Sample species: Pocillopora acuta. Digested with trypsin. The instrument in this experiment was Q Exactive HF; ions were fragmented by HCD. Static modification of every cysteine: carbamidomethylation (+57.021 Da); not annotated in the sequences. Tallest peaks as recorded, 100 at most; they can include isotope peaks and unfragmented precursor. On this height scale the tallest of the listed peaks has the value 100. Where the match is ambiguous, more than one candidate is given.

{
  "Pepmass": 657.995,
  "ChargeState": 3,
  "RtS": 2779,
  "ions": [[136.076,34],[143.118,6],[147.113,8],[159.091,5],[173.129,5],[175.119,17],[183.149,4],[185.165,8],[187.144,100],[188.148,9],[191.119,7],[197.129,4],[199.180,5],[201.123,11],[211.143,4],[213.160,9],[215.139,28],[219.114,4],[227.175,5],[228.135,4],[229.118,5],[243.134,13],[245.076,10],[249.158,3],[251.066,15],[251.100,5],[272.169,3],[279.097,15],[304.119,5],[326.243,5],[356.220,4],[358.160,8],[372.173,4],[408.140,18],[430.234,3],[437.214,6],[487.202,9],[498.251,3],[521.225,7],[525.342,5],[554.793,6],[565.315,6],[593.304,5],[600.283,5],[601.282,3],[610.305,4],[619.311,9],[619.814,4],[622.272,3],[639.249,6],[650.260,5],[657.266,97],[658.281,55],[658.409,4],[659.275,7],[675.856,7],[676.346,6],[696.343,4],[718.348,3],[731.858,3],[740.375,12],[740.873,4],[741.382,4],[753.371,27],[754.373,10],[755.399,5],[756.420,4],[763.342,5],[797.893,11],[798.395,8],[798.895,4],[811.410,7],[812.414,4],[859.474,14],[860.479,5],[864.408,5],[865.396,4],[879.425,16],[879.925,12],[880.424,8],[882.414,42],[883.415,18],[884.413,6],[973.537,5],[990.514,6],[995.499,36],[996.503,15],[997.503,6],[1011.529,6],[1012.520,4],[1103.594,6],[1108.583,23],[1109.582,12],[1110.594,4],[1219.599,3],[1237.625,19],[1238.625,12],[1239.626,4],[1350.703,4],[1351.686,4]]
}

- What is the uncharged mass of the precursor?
  1970.963 Da [(m/z − 1.00728) × 3].

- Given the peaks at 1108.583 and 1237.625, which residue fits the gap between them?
  Gap of 129.042 observed, consistent with residue mass 129.043 for glutamate (E).

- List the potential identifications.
  #1 TLYDELELIEGMKFDR: confident

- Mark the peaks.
  136.08 → Y immonium
175.12 → y1
187.14 → a2
188.15 → a2 M+1
197.13 → b2-H2O
199.18 → int LI-CO
215.14 → b2
219.11 → y3^2+
227.18 → int LI
243.13 → int EL
245.08 → int DE
251.10 → int YD-CO
279.10 → int YD
356.22 → int LEL
358.16 → int DEL
372.17 → int ELE
408.14 → int YDE
437.21 → y3
487.20 → int DELE
498.25 → y8^2+
521.23 → int LYDE
554.79 → y9^2+
565.32 → y4
610.31 → y10-H2O^2+
619.31 → y10^2+
619.81 → y10^2+ M+1
622.27 → b5
675.86 → y11^2+
696.34 → y5
731.86 → y12-NH3^2+
740.38 → y12^2+
740.87 → y12^2+ M+1
741.38 → y12^2+ M+2
753.37 → y6
754.37 → y6 M+1
797.89 → y13^2+
798.40 → y13^2+ M+1
798.90 → y13^2+ M+2
864.41 → b7
865.40 → y7-NH3
879.43 → y14^2+
879.93 → y14^2+ M+1
880.42 → y14^2+ M+2
882.41 → y7
883.42 → y7 M+1
884.41 → y7 M+2
995.50 → y8
996.50 → y8 M+1
997.50 → y8 M+2
1108.58 → y9
1109.58 → y9 M+1
1110.59 → y9 M+2
1219.60 → b10
1237.63 → y10
1238.63 → y10 M+1
1239.63 → y10 M+2
1350.70 → y11
Further peaks fit a co-eluting peptide: VLLMPELTMIR/2 at m/z 658.38, with b2 213.16, b3 326.24, y7 859.47, y8 990.51, y9 1103.59